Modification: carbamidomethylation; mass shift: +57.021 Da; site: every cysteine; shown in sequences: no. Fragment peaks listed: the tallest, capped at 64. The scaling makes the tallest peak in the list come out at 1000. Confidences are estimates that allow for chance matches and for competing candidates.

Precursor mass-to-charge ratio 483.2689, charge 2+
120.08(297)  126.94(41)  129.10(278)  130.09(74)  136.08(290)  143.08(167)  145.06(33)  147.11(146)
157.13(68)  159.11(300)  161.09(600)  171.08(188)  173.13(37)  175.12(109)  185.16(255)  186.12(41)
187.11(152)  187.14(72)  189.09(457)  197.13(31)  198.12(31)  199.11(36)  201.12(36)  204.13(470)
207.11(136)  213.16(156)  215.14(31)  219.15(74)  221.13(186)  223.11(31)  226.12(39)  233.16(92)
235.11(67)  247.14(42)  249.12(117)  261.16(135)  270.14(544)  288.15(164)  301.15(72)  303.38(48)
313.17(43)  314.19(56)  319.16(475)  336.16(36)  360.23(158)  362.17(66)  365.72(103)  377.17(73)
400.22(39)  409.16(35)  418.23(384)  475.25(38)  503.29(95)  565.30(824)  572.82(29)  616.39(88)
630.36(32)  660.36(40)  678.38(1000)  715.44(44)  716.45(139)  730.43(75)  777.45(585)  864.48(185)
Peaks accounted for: y1 (147.11); y2 (204.13); y3 (319.16); y4 (418.23); y5 (565.30); y6 (678.38); y7 (777.45); y8 (864.48); b2 (189.09); b3 (288.15); y1-H2O (129.10); y1-NH3 (130.09); y2-H2O (186.12); y2-NH3 (187.11); y3-H2O (301.15); y4-H2O (400.22); b2-H2O (171.08); b3-H2O (270.14); a2 (161.09); internal VL-CO (185.16); internal VL (213.16); internal FV-CO (219.15); internal LF-CO (233.16); internal FV (247.14); internal LF (261.16); internal VLF (360.23); internal FVD (362.17); internal LFVD (475.25); Imm-F (120.08)
Leading candidate: TSVLFVDGK, probability 0.99
Explained intensity: 74%
Neutral mass: 964.523 Da

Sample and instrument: Protein digestion was performed with trypsin. Tandem mass spectra were obtained by HCD.